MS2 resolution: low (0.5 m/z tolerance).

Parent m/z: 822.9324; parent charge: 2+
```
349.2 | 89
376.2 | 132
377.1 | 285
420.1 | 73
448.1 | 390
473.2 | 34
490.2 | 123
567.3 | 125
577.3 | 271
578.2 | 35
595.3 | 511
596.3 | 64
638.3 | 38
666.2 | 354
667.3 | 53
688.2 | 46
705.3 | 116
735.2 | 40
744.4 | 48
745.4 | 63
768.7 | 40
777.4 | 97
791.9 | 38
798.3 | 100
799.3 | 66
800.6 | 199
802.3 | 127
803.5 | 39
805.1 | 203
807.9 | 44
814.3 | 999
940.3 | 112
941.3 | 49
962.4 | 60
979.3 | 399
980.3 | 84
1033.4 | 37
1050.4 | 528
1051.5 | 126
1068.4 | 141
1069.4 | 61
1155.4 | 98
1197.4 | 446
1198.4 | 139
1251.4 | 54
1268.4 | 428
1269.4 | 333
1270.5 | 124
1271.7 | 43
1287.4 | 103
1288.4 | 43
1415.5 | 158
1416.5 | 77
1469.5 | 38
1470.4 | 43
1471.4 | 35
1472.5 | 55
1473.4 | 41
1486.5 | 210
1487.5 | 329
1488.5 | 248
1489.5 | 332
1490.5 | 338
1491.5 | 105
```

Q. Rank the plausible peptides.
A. (+229.16)-FAFAC(+57.02)NQSNK(+229.16)
How sure: secure, 99%
Alternative assignments: none found

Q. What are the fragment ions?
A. a1 at 349.2, y1 at 376.2, b1 at 377.1, a2 at 420.1, b2 at 448.1, y2-NH3 at 473.2, y2 or y6++ at 490.2, a3 at 567.3, y3 at 577.3, b3 at 595.3, b3 iso1 at 596.3, a4 at 638.3, b4 at 666.2, b4 iso1 at 667.3, y4-NH3 at 688.2, y4 at 705.3, a5 at 798.3, y5-NH3 at 802.3, p-H2O++ at 814.3, b6 at 940.3, b6 iso1 at 941.3, y6-NH3 at 962.4, y6 at 979.3, y6 iso1 at 980.3, y7-NH3 at 1033.4, y7 at 1050.4, y7 iso1 at 1051.5, b7 at 1068.4, b7 iso1 at 1069.4, b8 at 1155.4, y8 at 1197.4, y8 iso1 at 1198.4, y9 at 1268.4

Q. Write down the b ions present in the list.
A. b1, b2, b3, b4, b6, b7 and b8.

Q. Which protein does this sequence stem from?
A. Replication factor C subunit 4 (RFC4, P40339), residues 140 to 149.

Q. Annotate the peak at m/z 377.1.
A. m/z 377.1 is identified as b1, representing the first residue (F), charge 1+.

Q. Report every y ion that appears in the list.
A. y1, y3, y4, y6, y7, y8 and y9.